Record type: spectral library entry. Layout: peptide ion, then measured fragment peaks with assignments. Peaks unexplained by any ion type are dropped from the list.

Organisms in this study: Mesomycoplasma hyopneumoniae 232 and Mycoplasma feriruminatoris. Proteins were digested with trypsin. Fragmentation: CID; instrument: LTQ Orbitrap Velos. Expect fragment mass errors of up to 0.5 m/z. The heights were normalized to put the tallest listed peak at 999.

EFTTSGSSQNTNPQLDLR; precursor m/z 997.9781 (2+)
• 288.23;50 = y2
• 403.24;110 = y3
• 461.31;21 = b4-H2O
• 516.35;61 = y4
• 517.34;28 = y4 M+1
• 548.20;21 = b5-H2O
• 644.46;30 = y5
• 741.48;999 = y6
• 742.45;360 = y6 M+1
• 855.52;291 = y7
• 856.49;117 = y7 M+1
• 925.50;38 = b9
• 956.63;149 = y8
• 957.68;87 = y8 M+1
• 1021.55;24 = b10-H2O
• 1039.43;19 = b10
• 1070.59;217 = y9
• 1071.64;89 = y9 M+1
• 1122.48;80 = b11-H2O
• 1140.62;39 = b11
• 1141.60;19 = b11 M+1
• 1198.73;78 = y10
• 1199.69;57 = y10 M+1
• 1236.55;67 = b12-H2O
• 1237.56;70 = b12-NH3
• 1238.67;42 = b12-NH3 M+1
• 1254.55;116 = b12
• 1255.56;86 = b12 M+1
• 1285.78;122 = y11
• 1286.72;86 = y11 M+1
• 1372.73;65 = y12
• 1373.74;30 = y12 M+1
• 1429.77;92 = y13
• 1430.81;55 = y13 M+1
• 1592.78;30 = b15
• 1593.88;29 = b15 M+1
Match confidence: firm

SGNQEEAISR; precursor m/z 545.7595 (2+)
• 175.07;54 = y1
• 241.10;56 = b3-H2O
• 259.13;77 = b3
• 262.10;635 = y2
• 369.10;55 = b4-H2O
• 370.12;120 = b4-NH3
• 375.19;382 = y3
• 376.18;83 = y3 M+1
• 387.14;147 = b4
• 446.26;561 = y4
• 447.34;156 = y4 M+1
• 473.85;715 = y8^2
• 498.20;85 = b5-H2O
• 499.22;244 = b5-NH3
• 500.25;56 = b5-NH3 M+1
• 516.05;282 = b5
• 516.99;69 = b5 M+1
• 557.31;41 = y5-H2O
• 575.31;999 = y5
• 576.30;257 = y5 M+1
• 627.28;58 = b6-H2O
• 628.23;97 = b6-NH3
• 645.30;86 = b6
• 646.24;32 = b6 M+1
• 686.34;75 = y6-H2O
• 687.45;38 = y6-H2O M+1
• 698.31;68 = b7-H2O
• 699.26;121 = b7-NH3
• 700.23;45 = b7-NH3 M+1
• 704.33;886 = y6
• 705.31;298 = y6 M+1
• 716.23;125 = b7
• 811.41;55 = b8-H2O
• 812.33;203 = b8-NH3
• 813.30;73 = b8-NH3 M+1
• 815.41;87 = y7-NH3
• 816.44;36 = y7-NH3 M+1
• 829.36;262 = b8
• 830.32;99 = b8 M+1
• 832.41;308 = y7
• 833.39;94 = y7 M+1
• 946.50;29 = y8
Match confidence: firm

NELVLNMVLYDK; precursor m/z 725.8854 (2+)
• 226.05;57 = b2-H2O
• 244.01;129 = b2
• 262.09;40 = y2
• 339.25;51 = b3-H2O
• 340.23;53 = b3-NH3
• 357.15;580 = b3
• 358.21;61 = b3 M+1
• 425.24;327 = y3
• 426.19;44 = y3 M+1
• 428.34;41 = a4
• 439.23;37 = b4-NH3
• 456.27;251 = b4
• 457.32;32 = b4 M+1
• 538.30;370 = y4
• 539.39;65 = y4 M+1
• 552.42;25 = b5-NH3
• 569.32;69 = b5
• 637.29;185 = y5
• 638.37;44 = y5 M+1
• 666.39;50 = b6-NH3
• 683.57;77 = b6
• 768.48;163 = y6
• 769.52;43 = y6 M+1
• 797.48;63 = b7-NH3
• 814.38;71 = b7
• 882.59;548 = y7
• 883.46;184 = y7 M+1
• 895.60;34 = b8-H2O
• 896.52;111 = b8-NH3
• 897.49;48 = b8-NH3 M+1
• 913.62;90 = b8
• 914.57;48 = b8 M+1
• 978.56;26 = y8-NH3
• 995.58;999 = y8
• 996.65;380 = y8 M+1
• 1009.61;132 = b9-NH3
• 1010.63;37 = b9-NH3 M+1
• 1026.51;142 = b9
• 1027.59;91 = b9 M+1
• 1094.68;573 = y9
• 1095.71;279 = y9 M+1
• 1189.76;80 = b10
• 1207.73;334 = y10
• 1208.80;154 = y10 M+1
• 1304.67;64 = b11
• 1305.73;33 = b11 M+1
Match confidence: firm